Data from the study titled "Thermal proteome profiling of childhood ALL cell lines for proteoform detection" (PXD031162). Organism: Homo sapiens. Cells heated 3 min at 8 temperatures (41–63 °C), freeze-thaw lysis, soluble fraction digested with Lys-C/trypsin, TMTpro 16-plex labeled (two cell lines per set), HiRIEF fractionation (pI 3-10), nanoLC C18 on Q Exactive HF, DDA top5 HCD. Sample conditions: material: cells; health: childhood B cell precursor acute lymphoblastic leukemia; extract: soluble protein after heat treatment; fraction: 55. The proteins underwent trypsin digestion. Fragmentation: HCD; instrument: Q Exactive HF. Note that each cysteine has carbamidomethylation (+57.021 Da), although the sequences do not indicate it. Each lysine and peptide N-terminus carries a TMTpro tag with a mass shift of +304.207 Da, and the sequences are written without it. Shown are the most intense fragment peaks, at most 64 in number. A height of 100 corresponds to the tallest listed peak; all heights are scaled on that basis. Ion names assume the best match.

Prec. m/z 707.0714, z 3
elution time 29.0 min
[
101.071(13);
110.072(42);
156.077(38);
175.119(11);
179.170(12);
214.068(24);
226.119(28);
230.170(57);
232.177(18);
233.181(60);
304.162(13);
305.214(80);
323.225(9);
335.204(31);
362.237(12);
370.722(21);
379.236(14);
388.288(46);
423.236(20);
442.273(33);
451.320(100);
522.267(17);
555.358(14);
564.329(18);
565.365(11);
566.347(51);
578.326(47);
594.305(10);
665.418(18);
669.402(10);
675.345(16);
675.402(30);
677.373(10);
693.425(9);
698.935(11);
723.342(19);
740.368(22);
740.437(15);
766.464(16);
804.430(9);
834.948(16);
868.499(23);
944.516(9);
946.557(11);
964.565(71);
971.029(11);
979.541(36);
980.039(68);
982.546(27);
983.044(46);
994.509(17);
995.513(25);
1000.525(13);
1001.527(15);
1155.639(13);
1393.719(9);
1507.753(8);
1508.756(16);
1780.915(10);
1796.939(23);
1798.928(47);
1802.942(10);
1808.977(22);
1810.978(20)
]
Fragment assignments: y1 +K = 451.320, y2 +N[Deamidated] = 566.347, y3 +V = 665.418, y4 +T = 766.464, y6 +PT = 964.565, y7++ +K = 698.935, b1 +G = 362.237, b2 +C = 522.267, b4 +SN = 723.342, b5 +K = 1155.639, b5++ = 578.326, b7++ +PT = 677.373, b10++ +TVN[Deamidated] = 834.948, y6-H2O = 946.557, tag ion = 305.214
Putative peptide: GCSNKPTTVN[Deamidated]K
Posterior probability: 99%
Modifications: deamidation on N10
Molecular formula: C72[13C]21H158N18[15N]6O28S
Calculated monoisotopic mass: 2118.1925 Da
Precursor error: -0.0 ppm
Matched intensity: 31%
Bond coverage: 8 of 10
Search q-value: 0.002
Residues the ladder does not order: S3-N4, P6-T7